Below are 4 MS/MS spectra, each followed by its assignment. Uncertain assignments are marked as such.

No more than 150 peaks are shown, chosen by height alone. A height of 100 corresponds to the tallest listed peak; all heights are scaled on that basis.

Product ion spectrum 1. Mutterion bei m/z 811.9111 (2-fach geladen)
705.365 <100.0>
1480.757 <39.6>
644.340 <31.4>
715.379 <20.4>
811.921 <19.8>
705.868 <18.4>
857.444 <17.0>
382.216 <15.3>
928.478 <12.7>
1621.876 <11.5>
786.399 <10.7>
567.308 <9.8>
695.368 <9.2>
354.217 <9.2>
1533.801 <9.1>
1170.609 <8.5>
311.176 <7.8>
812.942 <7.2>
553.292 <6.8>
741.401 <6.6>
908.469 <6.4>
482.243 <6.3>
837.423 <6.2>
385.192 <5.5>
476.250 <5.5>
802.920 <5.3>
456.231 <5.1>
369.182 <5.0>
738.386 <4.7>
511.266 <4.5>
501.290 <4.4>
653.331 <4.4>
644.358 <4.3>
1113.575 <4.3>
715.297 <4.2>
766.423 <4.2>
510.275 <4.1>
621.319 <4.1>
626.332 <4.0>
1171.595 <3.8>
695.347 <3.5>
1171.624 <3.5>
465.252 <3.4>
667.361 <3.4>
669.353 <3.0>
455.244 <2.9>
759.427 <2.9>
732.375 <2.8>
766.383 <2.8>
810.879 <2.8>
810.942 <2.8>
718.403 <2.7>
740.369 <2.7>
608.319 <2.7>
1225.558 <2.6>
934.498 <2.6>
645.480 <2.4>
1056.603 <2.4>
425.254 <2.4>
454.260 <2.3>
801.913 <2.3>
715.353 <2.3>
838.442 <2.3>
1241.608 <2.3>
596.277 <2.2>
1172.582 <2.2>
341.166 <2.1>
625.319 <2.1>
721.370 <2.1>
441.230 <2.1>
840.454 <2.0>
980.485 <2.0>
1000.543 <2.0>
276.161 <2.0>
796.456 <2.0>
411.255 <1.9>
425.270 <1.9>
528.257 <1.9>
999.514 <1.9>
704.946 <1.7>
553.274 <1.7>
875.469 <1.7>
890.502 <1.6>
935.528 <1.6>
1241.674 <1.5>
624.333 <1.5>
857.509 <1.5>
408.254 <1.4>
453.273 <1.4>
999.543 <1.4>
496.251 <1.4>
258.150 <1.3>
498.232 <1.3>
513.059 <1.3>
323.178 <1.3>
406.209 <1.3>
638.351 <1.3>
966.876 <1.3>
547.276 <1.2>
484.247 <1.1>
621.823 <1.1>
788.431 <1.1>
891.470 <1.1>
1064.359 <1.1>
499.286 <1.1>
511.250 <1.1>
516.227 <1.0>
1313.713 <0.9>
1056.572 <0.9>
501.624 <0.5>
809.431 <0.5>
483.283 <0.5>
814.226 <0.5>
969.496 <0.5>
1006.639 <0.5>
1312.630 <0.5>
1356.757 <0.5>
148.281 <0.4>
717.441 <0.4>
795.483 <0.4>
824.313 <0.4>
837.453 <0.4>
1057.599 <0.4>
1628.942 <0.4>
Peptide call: AAAPAAGGGAAAAAPAAEEK
Chance of being right: 0.99
Calculated mass: 1621.8060 Da; Observed mass: 1621.808 Da; Termini: one end was not made by the enzyme; Order taken from the database: A6-G7, A16-E18, E19-K20
Interpreted peaks: y(2)-H2O = 258.150 | y(2) = 276.161 | b(4) = 311.176 | a(5) = 354.217 | internal PAAE = 369.182 | b(5) = 382.216 | y(10)-NH3^2 = 456.231 | b(7) = 510.275 | y(5) = 547.276 | y(15)^2 = 621.319 | y(15)^2+i = 621.823 | y(6)-H2O = 626.332 | y(6) = 644.340 | a(10) = 667.361 | b(10) = 695.347 | y(17)^2 = 705.365 | y(17)^2+i = 705.868 | y(7) = 715.353 | y(18)-NH3^2 = 732.375 | b(11) = 766.383 | y(8) = 786.399 | prec-H2O^2 = 802.920 | a(12) = 809.431 | prec^2 = 811.921 | b(12) = 837.423 | y(9) = 857.444 | b(13) = 908.469 | y(10) = 928.478 | y(11) = 999.514 | y(13) = 1113.575 | y(15) = 1241.608 | y(18) = 1480.757 | y(19)-H2O = 1533.801

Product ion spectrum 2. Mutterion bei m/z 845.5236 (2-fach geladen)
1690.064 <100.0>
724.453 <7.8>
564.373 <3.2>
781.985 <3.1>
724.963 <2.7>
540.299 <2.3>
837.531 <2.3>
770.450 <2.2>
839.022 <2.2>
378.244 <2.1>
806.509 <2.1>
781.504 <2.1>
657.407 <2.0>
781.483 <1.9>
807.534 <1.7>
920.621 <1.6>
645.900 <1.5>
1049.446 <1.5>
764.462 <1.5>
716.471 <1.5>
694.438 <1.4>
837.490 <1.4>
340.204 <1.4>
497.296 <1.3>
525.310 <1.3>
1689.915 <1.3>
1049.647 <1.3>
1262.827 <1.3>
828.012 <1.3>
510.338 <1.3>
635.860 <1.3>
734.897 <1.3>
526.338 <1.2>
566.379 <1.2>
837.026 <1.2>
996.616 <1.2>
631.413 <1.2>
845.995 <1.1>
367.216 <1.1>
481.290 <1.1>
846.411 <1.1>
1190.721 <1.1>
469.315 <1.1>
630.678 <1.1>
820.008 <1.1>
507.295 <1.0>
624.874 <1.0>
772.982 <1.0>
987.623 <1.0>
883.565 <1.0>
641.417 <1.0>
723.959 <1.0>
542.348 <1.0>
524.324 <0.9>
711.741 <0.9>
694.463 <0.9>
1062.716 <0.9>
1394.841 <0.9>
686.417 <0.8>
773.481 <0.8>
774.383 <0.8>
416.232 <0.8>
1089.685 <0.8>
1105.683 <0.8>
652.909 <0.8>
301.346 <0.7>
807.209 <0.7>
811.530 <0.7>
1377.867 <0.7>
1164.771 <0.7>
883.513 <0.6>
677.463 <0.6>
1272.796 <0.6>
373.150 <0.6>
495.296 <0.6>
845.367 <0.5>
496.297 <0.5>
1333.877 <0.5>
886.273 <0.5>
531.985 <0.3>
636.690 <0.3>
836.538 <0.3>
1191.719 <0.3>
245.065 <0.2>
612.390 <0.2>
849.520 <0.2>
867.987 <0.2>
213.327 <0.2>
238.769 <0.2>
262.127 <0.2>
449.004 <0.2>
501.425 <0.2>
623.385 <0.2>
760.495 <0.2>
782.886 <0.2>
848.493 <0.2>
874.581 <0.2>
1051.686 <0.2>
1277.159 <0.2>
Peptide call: KQTALVELLKH[Carbamidomethyl]KPK
Chance of being right: 0.15
Alternative assignments: KQTALVELLK[Carbamidomethyl]HKPK, probability 0.10; KQTALVELLKHK[Carbamidomethyl]PK, probability 0.10
The doubt is over which residue is modified.
Observed mass: 1689.033 Da
Interpreted peaks (first sequence): b(3)-H2O = 340.204 | b(5)-H2O = 524.324 | b(5)-NH3 = 525.310 | b(6)-H2O = 623.385 | y(10)^2 = 631.413 | b(6) = 641.417 | y(5) = 694.438 | b(12)^2 = 723.959 | b(7) = 770.450 | y(13)-NH3^2 = 772.982 | y(13)-NH3^2+i = 773.481 | y(13)^2 = 781.483 | y(13)^2+i = 781.985 | y(6) = 807.534 | prec-H2O^2 = 836.538 | prec-NH3^2 = 837.026 | prec-NH3^2+i = 837.531 | y(7) = 920.621 | b(9) = 996.616 | y(8) = 1049.647 | prec = 1690.064

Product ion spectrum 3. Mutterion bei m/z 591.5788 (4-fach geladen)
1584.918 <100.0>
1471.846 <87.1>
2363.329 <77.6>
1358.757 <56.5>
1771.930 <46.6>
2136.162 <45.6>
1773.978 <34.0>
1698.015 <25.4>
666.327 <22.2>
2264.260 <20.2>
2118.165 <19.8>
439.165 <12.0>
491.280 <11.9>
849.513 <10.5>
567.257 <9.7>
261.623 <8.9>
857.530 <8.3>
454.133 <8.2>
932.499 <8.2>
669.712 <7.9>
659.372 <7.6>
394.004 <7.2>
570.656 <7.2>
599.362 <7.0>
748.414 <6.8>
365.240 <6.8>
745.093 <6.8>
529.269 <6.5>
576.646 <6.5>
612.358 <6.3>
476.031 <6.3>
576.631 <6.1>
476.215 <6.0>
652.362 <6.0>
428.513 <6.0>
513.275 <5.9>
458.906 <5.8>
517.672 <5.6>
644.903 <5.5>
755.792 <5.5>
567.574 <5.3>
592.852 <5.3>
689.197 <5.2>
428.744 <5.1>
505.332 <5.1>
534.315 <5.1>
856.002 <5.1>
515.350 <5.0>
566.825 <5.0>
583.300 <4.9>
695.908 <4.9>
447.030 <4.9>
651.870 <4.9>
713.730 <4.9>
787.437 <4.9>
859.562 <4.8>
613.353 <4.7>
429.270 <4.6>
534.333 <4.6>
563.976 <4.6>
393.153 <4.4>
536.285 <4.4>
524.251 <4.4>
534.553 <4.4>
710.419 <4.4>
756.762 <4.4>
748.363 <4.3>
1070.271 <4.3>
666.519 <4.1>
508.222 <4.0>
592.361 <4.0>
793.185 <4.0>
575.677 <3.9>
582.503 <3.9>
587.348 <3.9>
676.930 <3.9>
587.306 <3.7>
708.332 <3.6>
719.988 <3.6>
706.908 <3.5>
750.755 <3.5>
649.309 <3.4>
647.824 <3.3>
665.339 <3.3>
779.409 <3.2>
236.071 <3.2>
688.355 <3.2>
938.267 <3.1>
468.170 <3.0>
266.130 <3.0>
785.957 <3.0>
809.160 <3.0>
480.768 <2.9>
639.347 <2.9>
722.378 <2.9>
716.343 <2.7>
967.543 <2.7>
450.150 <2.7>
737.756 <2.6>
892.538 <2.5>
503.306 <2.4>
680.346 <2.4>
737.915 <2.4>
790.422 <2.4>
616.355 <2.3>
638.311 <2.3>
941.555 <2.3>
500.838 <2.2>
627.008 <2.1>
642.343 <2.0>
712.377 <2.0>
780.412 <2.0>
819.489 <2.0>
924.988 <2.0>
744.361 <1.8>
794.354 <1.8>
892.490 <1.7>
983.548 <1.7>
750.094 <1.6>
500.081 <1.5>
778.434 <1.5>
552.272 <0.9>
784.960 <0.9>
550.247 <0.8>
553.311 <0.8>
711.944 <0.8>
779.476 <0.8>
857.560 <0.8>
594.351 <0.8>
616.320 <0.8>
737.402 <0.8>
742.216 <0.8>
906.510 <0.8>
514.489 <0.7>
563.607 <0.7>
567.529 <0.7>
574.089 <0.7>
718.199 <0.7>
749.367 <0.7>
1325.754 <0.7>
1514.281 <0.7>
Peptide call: VKEGDHIIIGQC[Carbamidomethyl]RPLSK[Carbamidomethyl]TVR
Chance of being right: 0.20
Alternative assignments: VKEGDHLIIGQC[Carbamidomethyl]RPLSK[Carbamidomethyl]TVR, probability 0.20
The I/L forms fit the peaks equally well.
Observed mass: 2362.286 Da
Interpreted peaks (first sequence): y(7)^2 = 429.270 | internal EGDH = 439.165 | y(12)^3 = 491.280 | b(9)^2 = 503.306 | b(5) = 529.269 | y(9)^2 = 587.348 | y(15)^3 = 612.358 | b(6)-NH3 = 649.309 | b(6) = 666.327 | y(17)^3 = 669.712 | b(7) = 779.409 | b(7)+i = 780.412 | y(14)^2 = 849.513 | y(7) = 857.530 | b(8) = 892.490 | y(11) = 1358.757 | y(12) = 1471.846 | y(13) = 1584.918 | y(14) = 1698.015 | y(18)-H2O = 2118.165 | y(18) = 2136.162 | y(19) = 2264.260 | prec = 2363.329

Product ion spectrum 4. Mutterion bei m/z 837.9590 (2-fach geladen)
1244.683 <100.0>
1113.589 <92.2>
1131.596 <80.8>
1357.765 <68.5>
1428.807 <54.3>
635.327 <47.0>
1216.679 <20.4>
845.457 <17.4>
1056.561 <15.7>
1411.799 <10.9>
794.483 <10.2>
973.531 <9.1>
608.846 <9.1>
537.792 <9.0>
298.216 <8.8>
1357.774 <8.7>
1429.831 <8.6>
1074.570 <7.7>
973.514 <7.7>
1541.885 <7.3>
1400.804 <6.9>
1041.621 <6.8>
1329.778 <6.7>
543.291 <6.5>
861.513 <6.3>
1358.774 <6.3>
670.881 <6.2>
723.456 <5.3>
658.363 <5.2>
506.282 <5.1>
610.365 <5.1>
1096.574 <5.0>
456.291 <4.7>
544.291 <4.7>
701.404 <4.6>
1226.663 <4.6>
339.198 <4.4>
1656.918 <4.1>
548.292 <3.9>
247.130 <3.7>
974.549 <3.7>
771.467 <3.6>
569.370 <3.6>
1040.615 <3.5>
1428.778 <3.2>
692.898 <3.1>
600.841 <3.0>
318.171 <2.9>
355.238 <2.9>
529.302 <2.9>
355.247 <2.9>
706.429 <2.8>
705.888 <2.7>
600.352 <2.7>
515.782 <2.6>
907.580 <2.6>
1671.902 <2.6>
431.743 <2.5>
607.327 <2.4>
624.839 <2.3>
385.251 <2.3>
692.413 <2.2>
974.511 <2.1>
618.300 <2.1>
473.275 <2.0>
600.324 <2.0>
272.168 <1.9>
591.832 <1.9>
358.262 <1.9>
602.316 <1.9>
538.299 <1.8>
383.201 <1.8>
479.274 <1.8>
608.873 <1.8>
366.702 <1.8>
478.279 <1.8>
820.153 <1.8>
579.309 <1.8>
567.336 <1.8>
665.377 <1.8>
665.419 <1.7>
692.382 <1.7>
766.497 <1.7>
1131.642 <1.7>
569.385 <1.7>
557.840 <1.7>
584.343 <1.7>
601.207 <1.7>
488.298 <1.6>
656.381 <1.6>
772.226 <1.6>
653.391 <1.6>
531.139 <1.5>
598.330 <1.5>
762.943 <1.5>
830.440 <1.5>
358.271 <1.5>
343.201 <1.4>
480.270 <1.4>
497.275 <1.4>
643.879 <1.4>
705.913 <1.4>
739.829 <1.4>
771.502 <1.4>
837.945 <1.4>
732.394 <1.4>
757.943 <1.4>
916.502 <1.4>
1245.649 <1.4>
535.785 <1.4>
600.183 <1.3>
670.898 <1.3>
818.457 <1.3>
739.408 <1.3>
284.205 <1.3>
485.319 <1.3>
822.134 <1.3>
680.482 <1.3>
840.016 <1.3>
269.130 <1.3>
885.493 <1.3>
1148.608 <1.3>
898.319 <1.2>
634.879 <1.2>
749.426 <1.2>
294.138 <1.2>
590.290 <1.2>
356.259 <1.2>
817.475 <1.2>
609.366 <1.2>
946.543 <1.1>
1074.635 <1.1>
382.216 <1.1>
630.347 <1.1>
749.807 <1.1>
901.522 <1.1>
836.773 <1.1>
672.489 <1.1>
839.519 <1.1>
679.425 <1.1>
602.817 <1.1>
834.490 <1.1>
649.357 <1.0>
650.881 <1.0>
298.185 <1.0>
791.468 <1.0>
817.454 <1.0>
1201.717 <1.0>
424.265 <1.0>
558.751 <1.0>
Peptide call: RSVYEPLQTGLIAID
Chance of being right: 0.99
Calculated mass: 1673.8988 Da; Observed mass: 1673.903 Da; Termini: one end was not made by the enzyme; Order taken from the database: R1-Y4, P6-L7
Interpreted peaks: y(2) = 247.130 | internal LIA = 298.216 | y(3) = 318.171 | internal LQT = 343.201 | internal GLIA = 355.238 | internal TGLI = 385.251 | internal PLQTG = 497.275 | b(4) = 506.282 | b(9)^2 = 537.792 | b(9)^2+i = 538.299 | a(5) = 607.327 | internal PLQTGL = 610.365 | b(5)-NH3 = 618.300 | b(5) = 635.327 | b(12)-NH3^2 = 670.881 | b(13)-H2O^2 = 705.888 | b(14)-NH3^2 = 762.943 | b(7) = 845.457 | b(8) = 973.514 | b(8)+i = 974.511 | y(10) = 1040.615 | b(9)-H2O = 1056.561 | b(9) = 1074.570 | b(10)-H2O = 1113.589 | b(10) = 1131.596 | a(11) = 1216.679 | b(11)-H2O = 1226.663 | b(11) = 1244.683 | a(12) = 1329.778 | b(12) = 1357.765 | b(12)+i = 1358.774 | a(13) = 1400.804 | b(13)-NH3 = 1411.799 | b(13) = 1428.778 | b(14) = 1541.885

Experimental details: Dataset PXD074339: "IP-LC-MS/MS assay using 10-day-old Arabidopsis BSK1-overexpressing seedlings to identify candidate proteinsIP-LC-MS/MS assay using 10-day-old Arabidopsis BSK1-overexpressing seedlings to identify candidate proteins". Taxonomy: Arabidopsis thaliana. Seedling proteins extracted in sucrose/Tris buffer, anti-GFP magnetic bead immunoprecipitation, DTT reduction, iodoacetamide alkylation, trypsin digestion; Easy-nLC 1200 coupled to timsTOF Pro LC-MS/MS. enzyme=trypsin. Fragment spectra were generated by CID and measured on timsTOF Pro.